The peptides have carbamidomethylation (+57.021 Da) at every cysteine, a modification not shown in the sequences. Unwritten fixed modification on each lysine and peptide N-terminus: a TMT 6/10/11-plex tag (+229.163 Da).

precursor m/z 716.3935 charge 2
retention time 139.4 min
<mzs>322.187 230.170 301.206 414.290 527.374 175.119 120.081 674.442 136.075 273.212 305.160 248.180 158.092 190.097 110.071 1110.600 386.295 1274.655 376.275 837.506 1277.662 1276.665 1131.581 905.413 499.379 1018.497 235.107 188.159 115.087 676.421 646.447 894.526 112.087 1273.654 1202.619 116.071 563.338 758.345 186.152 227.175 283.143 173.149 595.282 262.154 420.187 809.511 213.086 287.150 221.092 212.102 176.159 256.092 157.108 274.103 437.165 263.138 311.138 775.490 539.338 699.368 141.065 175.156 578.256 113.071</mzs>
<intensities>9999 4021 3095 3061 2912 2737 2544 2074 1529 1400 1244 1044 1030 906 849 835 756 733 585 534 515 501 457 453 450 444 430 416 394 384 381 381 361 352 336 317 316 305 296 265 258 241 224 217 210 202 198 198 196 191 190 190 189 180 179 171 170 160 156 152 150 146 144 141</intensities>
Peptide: ALLFYGTDFR
P(correct): 99%
PTMs: only the fixed ones | Elemental formula: C66[13C]4H103N14[15N]O17 | Theoretical neutral mass: 1430.7761 Da | Error: -2.5 ppm | Matched intensity: 80% | Cleavages seen: 8 of 9 | Stretches of unproven order: T7-D8
Annotation:
112.09 imm R-NH3
120.08 imm F
136.08 imm Y
157.11 y1-H2O
158.09 y1-NH3
175.12 y1
221.09 int(YG)
227.18 int(LL)
230.17 whole tag
256.09 int(GTD-H2O)
273.21 a1
274.10 int(GTD)
283.14 int(FY-CO)
301.21 b1
305.16 y2-NH3
311.14 int(FY)
322.19 y2
386.30 a2
414.29 b2
420.19 y3-NH3
437.17 int(YGTD)
499.38 a3
527.37 b3
578.26 y5-NH3
595.28 y5
646.45 a4
674.44 b4
758.35 y6
809.51 a5
837.51 b5
894.53 b6
905.41 y7
1018.50 y8
1110.60 b8
1131.58 y9

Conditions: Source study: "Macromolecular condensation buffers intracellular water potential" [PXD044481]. The sample was taken from Mus musculus. Sample details: material: primary lung fibroblasts; tmt channels: control, hypoosmotic, hyperosmotic, low temperature, high temperature (duplicates) mixed in one run. Proteolysis was carried out with trypsin. Acquisition details: instrument Q Exactive, fragmentation HCD.